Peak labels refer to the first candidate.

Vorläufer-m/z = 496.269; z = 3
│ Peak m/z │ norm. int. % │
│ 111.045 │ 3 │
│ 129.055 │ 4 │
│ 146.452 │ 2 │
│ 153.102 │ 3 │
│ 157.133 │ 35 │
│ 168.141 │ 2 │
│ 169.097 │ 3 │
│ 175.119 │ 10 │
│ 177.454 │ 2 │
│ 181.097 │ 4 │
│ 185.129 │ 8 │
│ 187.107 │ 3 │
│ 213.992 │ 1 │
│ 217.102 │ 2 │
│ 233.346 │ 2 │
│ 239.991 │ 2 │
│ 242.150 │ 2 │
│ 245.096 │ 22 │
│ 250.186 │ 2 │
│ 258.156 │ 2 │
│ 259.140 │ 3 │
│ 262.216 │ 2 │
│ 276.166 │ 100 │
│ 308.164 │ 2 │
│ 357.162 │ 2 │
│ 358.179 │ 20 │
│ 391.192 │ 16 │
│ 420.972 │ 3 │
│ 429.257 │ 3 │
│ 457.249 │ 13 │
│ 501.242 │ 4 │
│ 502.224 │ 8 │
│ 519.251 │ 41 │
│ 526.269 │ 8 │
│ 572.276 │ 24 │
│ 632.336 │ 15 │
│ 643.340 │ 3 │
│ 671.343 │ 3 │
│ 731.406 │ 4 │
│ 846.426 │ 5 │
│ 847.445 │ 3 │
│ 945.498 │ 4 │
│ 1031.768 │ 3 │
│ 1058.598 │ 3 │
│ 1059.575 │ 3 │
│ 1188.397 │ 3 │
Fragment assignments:
175.119	y1
276.166	y2
391.192	y3
519.251	y4
632.336	y5
731.406	y6
846.426	y7
945.498	y8
185.129	b2
258.156	y2-H2O
259.140	y2-NH3
501.242	y4-H2O
502.224	y4-NH3
157.133	a2
217.102	int. PM(ox)-CO
242.150	int. LQ
245.096	int. PM(ox)
358.179	int. IPM(ox)
457.249	int. PM(ox)LV
572.276	int. PM(ox)LVD
671.343	int. PM(ox)LVDV
Putative peptide: AIPM(ox)LVDVLQDTR, 99%
Mods: oxidation on M4 | Backbone bonds with an ion: 9 of 12 | Taxon: Homo sapiens | Order not shown by the fragments: A1-I2, P3-L5

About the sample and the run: Species sampled: Homo sapiens. The protease here was trypsin. Ions fragmented via HCD.